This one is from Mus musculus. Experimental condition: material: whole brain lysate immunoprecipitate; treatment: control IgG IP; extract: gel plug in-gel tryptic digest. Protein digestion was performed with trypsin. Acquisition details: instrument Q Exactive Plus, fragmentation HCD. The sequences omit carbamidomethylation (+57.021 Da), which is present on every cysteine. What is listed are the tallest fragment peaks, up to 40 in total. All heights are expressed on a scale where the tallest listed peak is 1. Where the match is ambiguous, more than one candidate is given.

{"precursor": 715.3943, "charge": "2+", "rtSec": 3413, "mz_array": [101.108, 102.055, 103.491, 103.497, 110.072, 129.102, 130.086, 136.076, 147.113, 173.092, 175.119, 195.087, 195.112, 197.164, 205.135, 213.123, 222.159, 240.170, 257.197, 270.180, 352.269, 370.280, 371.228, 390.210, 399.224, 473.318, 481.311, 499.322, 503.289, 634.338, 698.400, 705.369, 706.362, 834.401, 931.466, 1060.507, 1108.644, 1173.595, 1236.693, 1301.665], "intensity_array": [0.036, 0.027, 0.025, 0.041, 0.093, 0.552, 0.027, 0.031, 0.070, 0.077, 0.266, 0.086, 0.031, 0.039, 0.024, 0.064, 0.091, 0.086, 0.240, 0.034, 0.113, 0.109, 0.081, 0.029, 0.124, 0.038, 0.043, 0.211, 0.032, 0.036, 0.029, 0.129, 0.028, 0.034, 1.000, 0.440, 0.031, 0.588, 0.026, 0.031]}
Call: KKIEPEAMLQSR
Certainty: 99%
Mods: none
Formula: C61H108N18O19S
Calculated monoisotopic mass: 1428.7759 Da
Error: -1.3 ppm
Share of listed intensity explained: 68%
Backbone bonds with an ion: 8 of 11
Protein match: Band 4.1-like protein 1 (Epb41l1, Q9Z2H5)
Protein positions: 708-719
Protein's organism: Mus musculus
Residues whose order the peaks leave open: P5-E6, Q10-S11
Ions assigned: [(101.108, "a1"), (102.055, "imm(E)"), (175.119, "y1"), (240.170, "b2-NH3"), (257.197, "b2"), (352.269, "b3-H2O"), (370.280, "b3"), (371.228, "int KIE"), (390.210, "y3"), (481.311, "b4-H2O"), (499.322, "b4"), (503.289, "y4"), (634.338, "y5"), (705.369, "y6"), (931.466, "y8"), (1060.507, "y9"), (1173.595, "y10")]